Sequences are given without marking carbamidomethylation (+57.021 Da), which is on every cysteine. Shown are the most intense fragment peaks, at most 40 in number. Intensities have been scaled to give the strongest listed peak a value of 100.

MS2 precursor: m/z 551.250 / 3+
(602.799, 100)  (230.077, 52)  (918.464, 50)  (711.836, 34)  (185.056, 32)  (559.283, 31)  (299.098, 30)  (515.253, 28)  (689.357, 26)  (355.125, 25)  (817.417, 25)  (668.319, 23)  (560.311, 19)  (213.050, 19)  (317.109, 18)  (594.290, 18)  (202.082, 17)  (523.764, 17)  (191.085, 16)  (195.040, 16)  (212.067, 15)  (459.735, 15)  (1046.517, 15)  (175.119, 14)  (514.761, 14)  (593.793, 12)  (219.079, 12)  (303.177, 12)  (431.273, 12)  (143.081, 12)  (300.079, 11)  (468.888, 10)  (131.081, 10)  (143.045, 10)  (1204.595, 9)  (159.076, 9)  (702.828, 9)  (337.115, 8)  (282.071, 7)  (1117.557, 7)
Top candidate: DNSMSAQTQEEKQR
Confidence: 0.99
Modifications: none | Formula: C63H106N22O28S | Bonds covered: 12 of 13 | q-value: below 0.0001 | Organism: Dicentrarchus labrax | Measured neutral mass: 1650.728 Da | Residues whose order the peaks leave open: D1-N2
Interpreted peaks:
y(1)	175.119
y(2)	303.177
y(3)	431.273
y(4)	560.311
y(5)	689.357
y(6)	817.417
y(7)	918.464
y(7) 2+	459.735
y(8)	1046.517
y(8) 2+	523.764
y(9)	1117.557
y(9) 2+	559.283
y(10)	1204.595
y(10) 2+	602.799
y(11) 2+	668.319
y(12) 2+	711.836
b(2)	230.077
b(3)	317.109
y(8)-H2O 2+	514.761
y(8)-NH3 2+	515.253
y(10)-H2O 2+	593.793
y(10)-NH3 2+	594.290
y(12)-H2O 2+	702.828
b(2)-H2O	212.067
b(2)-NH3	213.050
b(3)-H2O	299.098
b(3)-NH3	300.079
a(2)	202.082
int(SA-CO)	131.081
int(SA)	159.076
int(SM-CO)	191.085
int(SM)	219.079

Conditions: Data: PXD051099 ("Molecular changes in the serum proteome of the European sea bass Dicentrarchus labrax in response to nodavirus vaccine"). Taxon: Dicentrarchus labrax. The sample: material: blood serum. The protein sample was treated with trypsin for digestion. Tandem mass spectra were obtained on Orbitrap Exploris 480.